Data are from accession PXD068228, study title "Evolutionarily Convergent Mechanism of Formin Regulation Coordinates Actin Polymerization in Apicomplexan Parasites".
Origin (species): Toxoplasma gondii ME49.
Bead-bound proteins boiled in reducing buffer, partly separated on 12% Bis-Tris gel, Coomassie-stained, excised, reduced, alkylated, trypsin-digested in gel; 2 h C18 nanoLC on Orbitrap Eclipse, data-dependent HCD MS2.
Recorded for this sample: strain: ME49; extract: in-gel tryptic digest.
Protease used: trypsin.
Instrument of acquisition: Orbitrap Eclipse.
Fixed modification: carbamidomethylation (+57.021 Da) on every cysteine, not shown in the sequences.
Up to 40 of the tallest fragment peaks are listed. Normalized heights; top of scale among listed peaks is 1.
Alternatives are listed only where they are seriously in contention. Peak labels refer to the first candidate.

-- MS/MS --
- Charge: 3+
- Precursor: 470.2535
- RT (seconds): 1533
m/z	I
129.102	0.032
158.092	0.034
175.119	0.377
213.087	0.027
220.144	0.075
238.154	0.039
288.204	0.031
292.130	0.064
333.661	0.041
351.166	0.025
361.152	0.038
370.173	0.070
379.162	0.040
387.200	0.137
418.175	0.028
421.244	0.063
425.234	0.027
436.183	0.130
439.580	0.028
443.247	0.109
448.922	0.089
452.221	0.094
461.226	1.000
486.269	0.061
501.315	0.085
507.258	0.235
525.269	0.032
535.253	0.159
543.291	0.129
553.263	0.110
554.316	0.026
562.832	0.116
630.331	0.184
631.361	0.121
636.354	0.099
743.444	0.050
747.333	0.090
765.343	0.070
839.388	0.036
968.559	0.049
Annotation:
mz,ion
175.12,y1
288.20,y2
501.32,y4
743.44,y6
968.56,y8
562.83,y9^2
631.36,y10^2
421.24,y10^3
333.66,b5^2
158.09,y1-17
554.32,y9-17^2
448.92,p-64^3
Match: M[Oxidation]HRPQLENVLR (prob. 99%)
Modifications: oxidation on M1
Share of listed intensity explained: 25%
Protein: Glucose-6-phosphate 1-dehydrogenase (TGME49_294200, A0A125YWK7)
Position in protein: 107-117
Protein's organism: Toxoplasma gondii
Measured neutral mass: 1407.739 Da